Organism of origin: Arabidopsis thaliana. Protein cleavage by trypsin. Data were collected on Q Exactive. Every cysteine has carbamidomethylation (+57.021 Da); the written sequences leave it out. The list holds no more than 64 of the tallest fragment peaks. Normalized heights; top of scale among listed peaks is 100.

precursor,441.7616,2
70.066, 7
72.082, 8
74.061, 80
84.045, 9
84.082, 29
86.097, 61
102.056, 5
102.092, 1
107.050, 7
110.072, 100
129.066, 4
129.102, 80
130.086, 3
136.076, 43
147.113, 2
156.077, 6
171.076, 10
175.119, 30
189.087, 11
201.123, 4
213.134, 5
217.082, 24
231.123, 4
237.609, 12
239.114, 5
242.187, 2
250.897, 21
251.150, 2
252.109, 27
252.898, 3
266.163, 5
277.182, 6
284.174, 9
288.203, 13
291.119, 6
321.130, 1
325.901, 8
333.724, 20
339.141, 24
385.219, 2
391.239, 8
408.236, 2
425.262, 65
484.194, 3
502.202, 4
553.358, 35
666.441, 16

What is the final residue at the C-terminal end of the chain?
R (arginine).

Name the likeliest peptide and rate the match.
TDLKHLR [0.99]

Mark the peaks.
mz,ion
110.072,imm H
74.061,a1
425.262,y3
86.097,imm L/I
553.358,y4
175.119,y1
84.082,imm K-NH3
217.082,b2
333.724,y5++
666.441,y5
288.203,y2
189.087,a2
391.239,y6++
277.182,y4++
266.163,internal-KH
242.187,internal-LK
251.150,internal-HL
408.236,y3-NH3

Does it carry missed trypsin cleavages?
The number of missed sites is 1: after K4.